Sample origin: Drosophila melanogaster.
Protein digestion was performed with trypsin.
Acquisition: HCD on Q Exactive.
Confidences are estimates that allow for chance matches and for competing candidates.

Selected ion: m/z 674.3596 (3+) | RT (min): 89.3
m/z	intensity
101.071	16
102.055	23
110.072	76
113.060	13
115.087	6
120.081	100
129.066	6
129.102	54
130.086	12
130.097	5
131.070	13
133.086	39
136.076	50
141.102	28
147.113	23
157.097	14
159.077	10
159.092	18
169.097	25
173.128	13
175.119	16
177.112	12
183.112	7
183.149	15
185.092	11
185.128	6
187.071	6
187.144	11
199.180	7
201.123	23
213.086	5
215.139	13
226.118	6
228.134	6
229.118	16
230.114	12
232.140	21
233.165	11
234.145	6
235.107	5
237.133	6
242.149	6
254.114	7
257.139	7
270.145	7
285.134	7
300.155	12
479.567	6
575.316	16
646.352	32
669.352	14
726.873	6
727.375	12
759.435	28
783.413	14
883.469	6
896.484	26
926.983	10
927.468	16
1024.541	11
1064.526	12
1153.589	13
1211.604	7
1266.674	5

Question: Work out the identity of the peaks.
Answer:
  175.119 y1
  232.140 y2
  575.316 y5
  646.352 y6
  759.435 y7
  896.484 y8
  1024.541 y9
  1153.589 y10
  1266.674 y11
  669.352 y12²⁺
  726.873 y13²⁺
  783.413 y14²⁺
  883.469 y16²⁺
  926.983 y17²⁺
  169.097 b2
  141.102 a2
  228.134 a3
  300.155 LDA internal
  101.071 Imm-Q
  102.055 Imm-E
  110.072 Imm-H

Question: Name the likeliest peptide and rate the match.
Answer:
#1 APSSLLDALEQHLATLEGR, 99%

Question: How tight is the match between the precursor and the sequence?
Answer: The calculated value is m/z 674.3602, and the resulting error is -1.0 ppm.

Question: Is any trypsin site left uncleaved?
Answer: Zero.